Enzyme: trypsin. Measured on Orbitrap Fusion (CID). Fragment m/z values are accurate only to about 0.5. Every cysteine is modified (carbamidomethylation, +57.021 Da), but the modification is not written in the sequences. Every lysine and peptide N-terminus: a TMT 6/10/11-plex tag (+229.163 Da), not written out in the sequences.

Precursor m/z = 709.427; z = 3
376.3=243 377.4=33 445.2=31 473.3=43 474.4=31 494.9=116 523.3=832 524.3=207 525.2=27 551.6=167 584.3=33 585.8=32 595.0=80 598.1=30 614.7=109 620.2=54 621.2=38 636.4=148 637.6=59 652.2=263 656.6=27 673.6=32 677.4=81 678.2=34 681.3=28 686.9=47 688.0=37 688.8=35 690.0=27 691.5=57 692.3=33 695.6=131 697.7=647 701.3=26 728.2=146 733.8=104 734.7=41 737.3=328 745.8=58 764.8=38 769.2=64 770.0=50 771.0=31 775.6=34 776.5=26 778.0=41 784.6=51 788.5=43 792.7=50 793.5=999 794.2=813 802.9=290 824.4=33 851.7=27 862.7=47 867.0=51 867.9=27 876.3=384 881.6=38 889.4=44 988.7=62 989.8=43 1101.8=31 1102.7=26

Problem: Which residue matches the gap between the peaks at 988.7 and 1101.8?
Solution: A residue mass of 113.1, that of leucine or isoleucine (L/I), matches the observed gap of 113.1.

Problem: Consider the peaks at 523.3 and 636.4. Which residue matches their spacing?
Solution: The gap amounts to 113.1; the matching residue is leucine or isoleucine (L/I) at residue mass 113.1.

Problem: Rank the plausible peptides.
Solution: TLFANIVLSGGSTLFK (prob. 99%)

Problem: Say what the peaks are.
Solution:
- 376.3: y1
- 377.4: y1 M+1
- 494.9: b7++
- 523.3: y2
- 524.3: y2 M+1
- 551.6: b8++
- 636.4: y3
- 652.2: b11++
- 695.6: b12++
- 737.3: y4 or b13-H2O++
- 793.5: b14-H2O++
- 802.9: b14++
- 824.4: y5
- 876.3: b15++
- 881.6: y6
- 988.7: b7
- 989.8: b7 M+1
- 1101.8: b8
- 1102.7: b8 M+1

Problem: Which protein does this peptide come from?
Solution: Beta-centractin (ACTR1B, P42025), residues 293 to 308.